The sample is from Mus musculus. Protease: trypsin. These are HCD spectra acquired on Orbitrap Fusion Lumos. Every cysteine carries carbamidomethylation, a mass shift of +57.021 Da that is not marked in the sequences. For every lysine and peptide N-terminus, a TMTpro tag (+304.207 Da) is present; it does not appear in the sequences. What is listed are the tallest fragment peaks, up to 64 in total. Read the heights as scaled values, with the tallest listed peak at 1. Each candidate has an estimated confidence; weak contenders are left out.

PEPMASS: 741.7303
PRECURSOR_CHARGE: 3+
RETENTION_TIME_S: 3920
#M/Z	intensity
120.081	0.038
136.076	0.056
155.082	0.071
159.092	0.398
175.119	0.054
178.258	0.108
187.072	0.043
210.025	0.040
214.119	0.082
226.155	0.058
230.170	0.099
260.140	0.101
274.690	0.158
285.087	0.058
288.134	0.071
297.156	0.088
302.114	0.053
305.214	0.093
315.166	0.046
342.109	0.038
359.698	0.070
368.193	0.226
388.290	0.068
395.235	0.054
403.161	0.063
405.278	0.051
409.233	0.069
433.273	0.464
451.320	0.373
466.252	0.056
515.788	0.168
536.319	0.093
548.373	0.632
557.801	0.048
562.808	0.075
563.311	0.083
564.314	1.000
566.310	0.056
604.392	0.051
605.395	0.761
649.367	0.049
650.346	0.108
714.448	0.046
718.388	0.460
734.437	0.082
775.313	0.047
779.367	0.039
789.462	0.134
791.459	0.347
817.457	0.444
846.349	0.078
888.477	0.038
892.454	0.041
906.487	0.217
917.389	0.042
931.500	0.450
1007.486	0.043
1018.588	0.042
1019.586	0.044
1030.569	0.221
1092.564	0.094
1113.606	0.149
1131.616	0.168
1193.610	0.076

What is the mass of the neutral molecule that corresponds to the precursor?
The m/z less the proton mass (1.00728), all multiplied by 3, is 2222.169 Da.

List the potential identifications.
QMPGVNVTWDGEGPK
Confidence: 99%
Close rivals: none found

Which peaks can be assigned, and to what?
564.314	b2
605.395	y3
548.373	y2
433.273	b1
718.388	b4
931.500	b6
817.457	b5
159.092	imm. W
451.320	y1
791.459	y5
368.193	int. PGVN
1030.569	b7
906.487	y6
1131.616	b8
274.690	y2++
1113.606	b8-H2O
789.462	a5
260.140	int. TW-CO
1092.564	y7
536.319	a2
305.214	cleaved tag
297.156	int. NVT-H2O
734.437	y4
214.119	int. VN
1193.610	y8
288.134	int. TW
155.082	int. PG
403.161	int. TWD
302.114	int. WD
405.278	a1
315.166	int. NVT
187.072	int. GE
888.477	y6-H2O

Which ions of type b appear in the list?
b1, b2, b4, b5, b6, b7 and b8.